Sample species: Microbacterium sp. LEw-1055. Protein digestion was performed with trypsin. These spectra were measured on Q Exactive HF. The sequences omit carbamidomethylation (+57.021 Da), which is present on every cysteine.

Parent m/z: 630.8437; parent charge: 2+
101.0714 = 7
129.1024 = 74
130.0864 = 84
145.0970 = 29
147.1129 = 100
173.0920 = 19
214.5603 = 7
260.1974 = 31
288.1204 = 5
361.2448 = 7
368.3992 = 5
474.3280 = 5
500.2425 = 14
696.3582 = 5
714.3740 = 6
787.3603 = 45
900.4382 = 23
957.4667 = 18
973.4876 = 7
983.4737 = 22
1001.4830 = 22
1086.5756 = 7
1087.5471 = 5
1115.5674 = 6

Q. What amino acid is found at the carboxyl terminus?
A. It is lysine (K).

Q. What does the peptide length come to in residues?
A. 11 residues long.

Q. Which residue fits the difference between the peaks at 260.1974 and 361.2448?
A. A gap of 101.0474 fits threonine (T), residue mass 101.0477.

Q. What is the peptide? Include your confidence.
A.
#1 TADLRDDITLK [very strong, 99%]

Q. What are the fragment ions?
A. 147.1129 -> y1 +K | 260.1974 -> y2 +L | 361.2448 -> y3 +T | 474.3280 -> y4 +I | 173.0920 -> b2 +TA | 288.1204 -> b3 +D | 787.3603 -> b7 | 900.4382 -> b8 +I | 1001.4830 -> b9 +T | 129.1024 -> y1-H2O | 130.0864 -> y1-NH3 | 983.4737 -> b9-H2O | 145.0970 -> a2

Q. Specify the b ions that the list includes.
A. b2, b3, b7, b8 and b9.

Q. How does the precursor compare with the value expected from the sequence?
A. Theoretical m/z 630.8433; mass error +0.6 ppm.